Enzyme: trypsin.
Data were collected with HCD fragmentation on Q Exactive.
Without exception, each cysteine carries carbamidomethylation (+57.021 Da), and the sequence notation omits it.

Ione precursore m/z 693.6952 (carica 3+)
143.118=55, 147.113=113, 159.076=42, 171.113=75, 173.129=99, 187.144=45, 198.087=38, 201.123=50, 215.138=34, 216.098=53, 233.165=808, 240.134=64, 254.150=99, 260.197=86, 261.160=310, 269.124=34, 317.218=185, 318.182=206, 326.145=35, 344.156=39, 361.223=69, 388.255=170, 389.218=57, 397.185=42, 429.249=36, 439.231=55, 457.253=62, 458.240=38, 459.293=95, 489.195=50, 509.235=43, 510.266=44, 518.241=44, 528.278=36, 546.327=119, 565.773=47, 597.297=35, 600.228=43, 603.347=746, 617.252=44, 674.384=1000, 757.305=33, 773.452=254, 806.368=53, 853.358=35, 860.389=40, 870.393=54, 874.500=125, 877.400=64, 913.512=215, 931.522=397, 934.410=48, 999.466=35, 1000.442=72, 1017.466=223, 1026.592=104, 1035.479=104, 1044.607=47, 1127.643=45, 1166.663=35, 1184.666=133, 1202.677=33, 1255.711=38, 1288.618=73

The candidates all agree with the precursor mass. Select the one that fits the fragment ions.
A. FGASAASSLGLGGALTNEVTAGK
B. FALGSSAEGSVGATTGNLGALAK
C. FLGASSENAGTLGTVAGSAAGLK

Final answer: C, FLGASSENAGTLGTVAGSAAGLK. Compare the matched b and y ions: 1 for A, 3 for B and 19 for C.

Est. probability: 99%
Peaks accounted for:
ion	m/z
y1+ +K	147.11
y2+ +L	260.20
y3+ +G	317.22
y4+ +A	388.26
y5+ +A	459.29
y6+ +S	546.33
y7+ +G	603.35
y8+ +A	674.38
y9+ +V	773.45
y10+ +T	874.50
y11+ +G	931.52
y12+ +L	1044.61
y14+ +GT	1202.68
b2+ +FL	261.16
b3+ +G	318.18
b4+ +A	389.22
b8+	806.37
b9+ +A	877.40
b11+ +GT	1035.48
y11-H2O+	913.51
y12-H2O+	1026.59
y13-H2O+	1127.64
y14-H2O+	1184.67
y15-H2O+	1255.71
b5-H2O+	458.24
b11-H2O+	1017.47
b14-H2O+	1288.62
a2+	233.17
a4+	361.22
internal LG-CO	143.12
internal AS	159.08
internal LG	171.11
internal TV-CO	173.13
internal TL-CO	187.14
internal GAS-H2O	198.09
internal TV	201.12
internal TL	215.14
internal GAS	216.10
internal NAGT	344.16